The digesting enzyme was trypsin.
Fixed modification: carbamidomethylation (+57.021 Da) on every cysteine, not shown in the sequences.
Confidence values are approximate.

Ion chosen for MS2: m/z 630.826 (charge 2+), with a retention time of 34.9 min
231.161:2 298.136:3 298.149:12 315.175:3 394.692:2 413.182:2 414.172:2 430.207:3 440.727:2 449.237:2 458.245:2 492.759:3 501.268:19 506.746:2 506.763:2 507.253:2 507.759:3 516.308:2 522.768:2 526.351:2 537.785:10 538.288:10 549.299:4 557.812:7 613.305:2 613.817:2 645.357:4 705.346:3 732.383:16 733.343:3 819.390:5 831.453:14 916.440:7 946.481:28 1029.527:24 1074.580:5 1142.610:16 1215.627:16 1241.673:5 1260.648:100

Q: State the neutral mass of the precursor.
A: 1259.637 Da [(m/z − 1.00728) × 2].

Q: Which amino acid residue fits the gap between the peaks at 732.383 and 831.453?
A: The match is valine (V): gap 99.070, residue mass 99.068.

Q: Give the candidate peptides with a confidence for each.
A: WKDVSEIIDR (99%)

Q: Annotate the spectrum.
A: b2-NH3 = 298.149, b3-NH3 = 413.182, b3 = 430.207, y4 = 516.308, y9++ = 537.785, y9++ isotope = 538.288, y5 = 645.357, y6 = 732.383, y7 = 831.453, y8 = 946.481, y9 = 1074.580, precursor = 1260.648

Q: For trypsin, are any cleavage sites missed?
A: Yes, 1: after K2.

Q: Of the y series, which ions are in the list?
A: y4, y5, y6, y7, y8 and y9.

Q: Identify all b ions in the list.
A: b3.

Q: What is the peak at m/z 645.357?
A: The signal at m/z 645.357 is annotated y5: the last 5 residues (EIIDR), charge 1+.